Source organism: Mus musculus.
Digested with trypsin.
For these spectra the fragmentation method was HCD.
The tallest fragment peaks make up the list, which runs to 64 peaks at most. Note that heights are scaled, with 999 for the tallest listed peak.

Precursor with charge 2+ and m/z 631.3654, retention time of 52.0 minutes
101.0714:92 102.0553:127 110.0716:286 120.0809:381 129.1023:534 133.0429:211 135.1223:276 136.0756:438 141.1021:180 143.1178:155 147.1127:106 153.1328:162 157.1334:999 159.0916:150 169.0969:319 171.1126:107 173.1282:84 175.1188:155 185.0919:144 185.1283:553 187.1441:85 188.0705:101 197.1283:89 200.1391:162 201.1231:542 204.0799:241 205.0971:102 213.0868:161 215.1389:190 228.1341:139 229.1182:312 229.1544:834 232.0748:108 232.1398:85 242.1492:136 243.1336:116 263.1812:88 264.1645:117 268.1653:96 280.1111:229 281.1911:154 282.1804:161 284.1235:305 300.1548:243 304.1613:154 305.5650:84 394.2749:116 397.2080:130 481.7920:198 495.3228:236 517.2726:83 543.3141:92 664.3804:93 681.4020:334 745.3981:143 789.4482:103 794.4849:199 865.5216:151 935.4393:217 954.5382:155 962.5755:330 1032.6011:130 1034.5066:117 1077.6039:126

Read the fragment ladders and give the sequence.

Given a precursor m/z of 631.3654 and a charge of 2+, the neutral mass equals 1260.716 Da.

With water plus a proton (19.018) as the starting point, the y ladder from the C-terminus reads:
y1 153.1328: +134.1150 = K(+6.02)
y2 281.1911: +128.0583 = Q
y3 394.2749: +113.0838 = L/I
y4 495.3228: +101.0479 = T
y5 681.4020: +186.0792 = W
y6 794.4849: +113.0829 = L/I
y7 865.5216: +71.0367 = A
y8 962.5755: +97.0539 = P
y9 1077.6039: +115.0284 = D
The gap from the last y ion to the whole peptide (MH+) is 184.12, which corresponds to a mass that would fit A + L/I

Here is the b series, read from the N-terminus and starting from a proton (1.007):
b2 185.1283: +184.1210 = a mass that would fit A + L/I
b3 300.1548: +115.0265 = D
b4 397.2080: +97.0532 = P

These singly charged ions give only part of the sequence: (184.1210 Da)DPALWTLQK[Label:13C(6)]. Each L may be isoleucine.

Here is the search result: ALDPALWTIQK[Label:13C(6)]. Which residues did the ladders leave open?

184.1210 = AL (calculated 184.121)
Total: 1260.717 Da calculated, 1260.716 Da from the precursor.

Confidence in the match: 0.99
Labelled peaks:
| m/z | ion |
|---|---|
| 101.0714 | immonium Q |
| 135.1223 | y1-H2O+ |
| 153.1328 | y1+ |
| 157.1334 | a2+ |
| 159.0916 | immonium W |
| 185.1283 | b2+ |
| 263.1812 | y2-H2O+ |
| 264.1645 | y2-NH3+ |
| 281.1911 | y2+ |
| 282.1804 | internal PAL |
| 284.1235 | internal DPA |
| 300.1548 | b3+ |
| 394.2749 | y3+ |
| 397.2080 | b4+ |
| 481.7920 | y8++ |
| 495.3228 | y4+ |
| 664.3804 | y5-NH3+ |
| 681.4020 | y5+ |
| 794.4849 | y6+ |
| 865.5216 | y7+ |
| 962.5755 | y8+ |
| 1077.6039 | y9+ |